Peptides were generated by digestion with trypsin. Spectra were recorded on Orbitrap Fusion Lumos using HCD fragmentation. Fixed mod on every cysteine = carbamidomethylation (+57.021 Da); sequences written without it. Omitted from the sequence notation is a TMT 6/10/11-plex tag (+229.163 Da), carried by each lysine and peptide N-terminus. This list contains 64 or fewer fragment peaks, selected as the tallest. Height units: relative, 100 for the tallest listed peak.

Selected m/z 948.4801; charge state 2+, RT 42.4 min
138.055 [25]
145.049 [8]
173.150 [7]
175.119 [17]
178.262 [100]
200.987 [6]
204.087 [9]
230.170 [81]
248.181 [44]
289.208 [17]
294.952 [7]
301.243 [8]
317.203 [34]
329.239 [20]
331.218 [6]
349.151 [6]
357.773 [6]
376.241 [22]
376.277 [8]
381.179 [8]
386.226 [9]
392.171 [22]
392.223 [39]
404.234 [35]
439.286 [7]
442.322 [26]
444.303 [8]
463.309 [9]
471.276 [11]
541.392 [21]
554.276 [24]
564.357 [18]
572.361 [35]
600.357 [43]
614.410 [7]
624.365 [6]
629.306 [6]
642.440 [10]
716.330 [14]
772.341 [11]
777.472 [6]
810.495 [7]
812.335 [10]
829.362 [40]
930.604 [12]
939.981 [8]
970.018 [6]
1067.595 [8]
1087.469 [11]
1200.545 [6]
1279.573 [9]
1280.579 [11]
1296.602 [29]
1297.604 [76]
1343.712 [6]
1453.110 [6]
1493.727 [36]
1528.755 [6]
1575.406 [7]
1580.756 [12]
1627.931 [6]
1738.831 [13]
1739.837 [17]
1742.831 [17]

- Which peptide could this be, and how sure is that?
  SSPVPLQEGPGPEGCR
Assignment confidence: very high, 99%

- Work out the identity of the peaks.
  175.119 y1; 392.171 y3; 772.341 y7; 829.362 y8; 1296.602 y12; 317.203 b1; 404.234 b2; 600.357 b4; 810.495 b6; 1067.595 b8; 812.335 y8-NH3; 1279.573 y12-NH3; 386.226 b2-H2O; 289.208 a1; 376.241 a2; 572.361 a4; 381.179 int(PGPE); 230.170 cleaved tag; 1280.579 y12-NH3 isotope

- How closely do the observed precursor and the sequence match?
  With a calculated m/z of 948.4778, the error comes to +2.4 ppm.

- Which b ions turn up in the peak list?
  b1, b2, b4, b6 and b8.

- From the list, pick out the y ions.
  y1, y3, y7, y8 and y12.

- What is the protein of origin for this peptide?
  Coronin (H671_7g18649, A0A061HW82), residues 687 to 702 (shared; other genes: 1).